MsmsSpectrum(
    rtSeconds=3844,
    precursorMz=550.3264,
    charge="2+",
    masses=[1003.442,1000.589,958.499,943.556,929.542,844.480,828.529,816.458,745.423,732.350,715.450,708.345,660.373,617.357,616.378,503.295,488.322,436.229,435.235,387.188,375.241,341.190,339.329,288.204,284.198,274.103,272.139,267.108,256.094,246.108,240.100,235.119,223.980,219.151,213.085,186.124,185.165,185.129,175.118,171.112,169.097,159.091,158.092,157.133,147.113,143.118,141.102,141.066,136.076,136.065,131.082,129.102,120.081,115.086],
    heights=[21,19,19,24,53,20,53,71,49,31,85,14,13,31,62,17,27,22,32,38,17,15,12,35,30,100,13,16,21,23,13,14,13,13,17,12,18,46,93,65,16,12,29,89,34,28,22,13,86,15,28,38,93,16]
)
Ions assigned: 175.118 -> y1 +R | 375.241 -> y3 +VT | 488.322 -> y4 +I | 617.357 -> y5 +E | 745.423 -> y6 +Q | 816.458 -> y7 +A | 929.542 -> y8 +L | 1000.589 -> y9 +A | 171.112 -> b2 +VA | 284.198 -> b3 +L | 158.092 -> y1-NH3 | 143.118 -> a2
Sequences that fit:
1. VALAQEIVTR (confidence 99%)
Molecular formula: C48H86N14O15 | Calculated monoisotopic mass: 1098.6397 Da | Bond coverage: 8 of 9 | From protein: Tyrosine--tRNA ligase (tyrS, Q1LRC3) | Protein positions: 307-316 | Organism: Cupriavidus metallidurans | Residues whose order the peaks leave open: V8-T9

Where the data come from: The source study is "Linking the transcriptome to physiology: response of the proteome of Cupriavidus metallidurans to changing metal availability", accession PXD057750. The biological source of the sample is Cupriavidus metallidurans CH34. Conditions of this sample: medium: Tris-buffered mineral salt medium with sodium gluconate. Protease for the digest: trypsin. Spectra were recorded on Orbitrap Exploris 480 using HCD fragmentation.